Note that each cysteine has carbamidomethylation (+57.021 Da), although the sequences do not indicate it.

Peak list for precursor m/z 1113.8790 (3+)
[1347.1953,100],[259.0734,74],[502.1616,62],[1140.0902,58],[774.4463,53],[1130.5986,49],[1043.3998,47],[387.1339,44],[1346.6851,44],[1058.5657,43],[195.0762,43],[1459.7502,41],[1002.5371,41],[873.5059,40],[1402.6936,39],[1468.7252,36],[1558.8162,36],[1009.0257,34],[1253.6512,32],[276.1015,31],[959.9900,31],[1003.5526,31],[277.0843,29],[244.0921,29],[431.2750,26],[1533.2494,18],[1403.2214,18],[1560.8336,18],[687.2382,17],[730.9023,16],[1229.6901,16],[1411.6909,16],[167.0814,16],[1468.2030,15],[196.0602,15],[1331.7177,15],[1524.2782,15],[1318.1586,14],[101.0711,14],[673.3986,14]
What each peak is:
  101.0711 Imm-Q
  244.0921 QD internal
  259.0734 b2-H2O
  276.1015 M(ox)Q internal
  277.0843 b2
  387.1339 b3-H2O
  431.2750 y4
  502.1616 b4-H2O
  673.3986 y6
  687.2382 b6-H2O
  774.4463 y7
  873.5059 y8
  1002.5371 y9
  1009.0257 y18++
  1043.3998 b9-H2O
  1058.5657 y19++
  1130.5986 y10
  1140.0902 y20++
  1229.6901 y11
  1253.6512 y22++
  1318.1586 y23++
  1346.6851 y24++
  1347.1953 y24++ isotope
  1459.7502 y13
  1468.2030 y26++
  1533.2494 b26++
  1558.8162 y14
ID: EM(ox)QDQGENLYVVMEVVETVQEVTLERAGK, high, 99%
Mods: oxidation on M2; Formula: C141H231N37O52S2; Monoisotopic mass: 3338.6010 Da; Taxon: Homo sapiens; Observed mass: 3338.615 Da; Residues the ladder does not order: E1-M2, D4-Q5, N8-L9, V12-V15, E17-T18, L24-E25, A27-K29

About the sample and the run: The sample derives from Homo sapiens. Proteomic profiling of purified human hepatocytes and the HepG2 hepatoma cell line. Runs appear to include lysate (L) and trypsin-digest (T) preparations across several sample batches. The sample: method: Q Exactive, LC-MS/MS. Protein cleavage by trypsin. Note that fragmentation was by HCD.